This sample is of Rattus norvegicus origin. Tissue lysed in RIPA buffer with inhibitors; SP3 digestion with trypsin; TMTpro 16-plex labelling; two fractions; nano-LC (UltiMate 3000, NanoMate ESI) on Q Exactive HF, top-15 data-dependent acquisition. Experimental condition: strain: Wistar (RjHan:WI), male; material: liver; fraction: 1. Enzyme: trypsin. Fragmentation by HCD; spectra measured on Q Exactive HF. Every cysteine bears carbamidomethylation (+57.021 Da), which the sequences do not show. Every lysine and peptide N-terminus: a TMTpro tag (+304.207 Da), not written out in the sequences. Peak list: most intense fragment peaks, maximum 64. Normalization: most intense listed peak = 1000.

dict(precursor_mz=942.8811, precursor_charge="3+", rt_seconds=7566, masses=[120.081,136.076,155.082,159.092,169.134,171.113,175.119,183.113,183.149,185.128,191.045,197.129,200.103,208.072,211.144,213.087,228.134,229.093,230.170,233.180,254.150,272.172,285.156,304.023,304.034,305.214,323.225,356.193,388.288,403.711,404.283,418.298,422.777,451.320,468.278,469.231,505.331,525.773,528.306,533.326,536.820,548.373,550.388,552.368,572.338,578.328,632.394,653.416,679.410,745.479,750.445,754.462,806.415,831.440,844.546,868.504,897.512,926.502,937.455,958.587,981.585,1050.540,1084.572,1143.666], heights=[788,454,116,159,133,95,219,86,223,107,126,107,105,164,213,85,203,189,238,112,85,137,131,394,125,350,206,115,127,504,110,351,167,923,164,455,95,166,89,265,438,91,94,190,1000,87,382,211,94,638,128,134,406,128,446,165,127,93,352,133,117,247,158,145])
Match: LDVLVNNAYAGVQAILNTTTK
Assignment confidence: firm
Elemental formula: C114[13C]14H214N28[15N]4O38; Error: +2.4 ppm; Organism: Rattus norvegicus; Observed mass: 2825.621 Da; Order not shown by the fragments: N7-A8, Y9-I15
Annotation: 451.320 = y1, 745.479 = b4, 136.076 = imm Y, 844.546 = b5, 632.394 = b3, 418.298 = b1, 305.214 = whole tag, 533.326 = b2, 653.416 = y3, 228.134 = internal-AGV, 552.368 = y2, 868.504 = y5, 1143.666 = b8, 754.462 = y4, 958.587 = b6, 285.156 = internal-GVQ, 981.585 = y6, 356.193 = internal-AGVQ, 505.331 = a2, 926.502 = y15-NH3^2